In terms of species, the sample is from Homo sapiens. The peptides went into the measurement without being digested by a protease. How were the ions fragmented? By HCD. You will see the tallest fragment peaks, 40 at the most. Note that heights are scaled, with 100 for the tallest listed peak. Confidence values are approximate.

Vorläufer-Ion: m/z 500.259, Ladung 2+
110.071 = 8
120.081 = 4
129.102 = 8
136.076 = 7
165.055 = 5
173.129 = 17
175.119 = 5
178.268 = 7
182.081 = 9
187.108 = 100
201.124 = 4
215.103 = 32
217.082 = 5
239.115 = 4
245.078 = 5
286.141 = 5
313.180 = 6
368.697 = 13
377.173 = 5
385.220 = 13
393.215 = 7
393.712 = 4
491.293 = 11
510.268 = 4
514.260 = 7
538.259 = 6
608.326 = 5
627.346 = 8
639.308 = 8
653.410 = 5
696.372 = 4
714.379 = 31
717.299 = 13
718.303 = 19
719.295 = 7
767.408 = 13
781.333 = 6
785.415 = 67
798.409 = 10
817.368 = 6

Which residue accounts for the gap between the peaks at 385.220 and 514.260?
Here the gap is 129.040, a match for glutamate (E) with its residue mass of 129.043.

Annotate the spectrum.
y3 +HTK 385.220
y4 +E 514.260
y5 +L 627.346
y6 +S 714.379
y7 +A 785.415
y7++ 393.215
b2 +DV 215.103
b3 +A 286.141
y1-H2O 129.102
y6-H2O 696.372
y7-H2O 767.408
a2 187.108
int(SL-CO) 173.129
int(SL) 201.124
int(HT) 239.115
Imm-H 110.071

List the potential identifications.
DVASLEHTK
Confidence in the match: 99%
Competing matches: nothing close

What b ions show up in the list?
b2 and b3.